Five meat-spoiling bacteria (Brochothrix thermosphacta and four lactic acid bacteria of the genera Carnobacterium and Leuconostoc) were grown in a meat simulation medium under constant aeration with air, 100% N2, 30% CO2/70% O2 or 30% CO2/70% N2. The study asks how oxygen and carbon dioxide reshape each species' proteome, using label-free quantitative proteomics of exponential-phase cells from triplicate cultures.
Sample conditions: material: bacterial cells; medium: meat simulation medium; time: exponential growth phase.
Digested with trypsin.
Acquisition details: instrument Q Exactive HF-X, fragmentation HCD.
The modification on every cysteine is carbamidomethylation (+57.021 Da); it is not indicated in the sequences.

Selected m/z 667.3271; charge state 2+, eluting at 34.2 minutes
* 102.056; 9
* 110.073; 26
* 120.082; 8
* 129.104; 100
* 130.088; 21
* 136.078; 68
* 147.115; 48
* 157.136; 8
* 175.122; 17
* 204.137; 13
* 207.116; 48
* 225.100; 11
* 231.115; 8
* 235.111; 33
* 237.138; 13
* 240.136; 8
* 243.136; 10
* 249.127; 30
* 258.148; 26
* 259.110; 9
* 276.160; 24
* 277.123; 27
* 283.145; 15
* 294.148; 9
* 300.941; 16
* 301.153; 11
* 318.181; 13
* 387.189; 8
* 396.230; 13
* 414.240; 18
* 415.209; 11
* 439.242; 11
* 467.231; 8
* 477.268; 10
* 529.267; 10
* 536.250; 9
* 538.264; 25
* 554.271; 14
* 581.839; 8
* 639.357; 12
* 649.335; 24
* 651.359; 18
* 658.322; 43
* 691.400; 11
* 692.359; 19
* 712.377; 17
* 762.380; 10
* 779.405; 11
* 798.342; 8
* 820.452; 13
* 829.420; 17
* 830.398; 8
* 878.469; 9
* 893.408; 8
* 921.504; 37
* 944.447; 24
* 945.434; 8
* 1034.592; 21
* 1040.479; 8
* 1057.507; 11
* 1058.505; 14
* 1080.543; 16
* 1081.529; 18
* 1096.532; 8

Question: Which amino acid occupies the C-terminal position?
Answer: Lysine, written K.

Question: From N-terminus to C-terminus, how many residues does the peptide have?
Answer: A total of 11 residues.

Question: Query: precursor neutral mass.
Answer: Computed: 1332.640 Da. Method: (m/z − 1.00728) × 2.

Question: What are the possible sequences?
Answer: EFIDHSSIEEK
Match probability: 0.99

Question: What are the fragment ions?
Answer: y1 (147.115), y2 (276.160), y6 (692.359), y7 (829.420), y7(2+) (415.209), y8 (944.447), y9(2+) (529.267), b2 (277.123), b9 (1058.505), y1-H2O (129.104), y1-NH3 (130.088), y2-H2O (258.148), y3-H2O (387.189), b2-H2O (259.110), b7-H2O (798.342), b9-H2O (1040.479), a1 (102.056), a2 (249.127), p-H2O(2+) (658.322), imm H (110.073), imm F (120.082)

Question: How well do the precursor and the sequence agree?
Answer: Theoretical m/z = 667.3172, thus error = +14.9 ppm.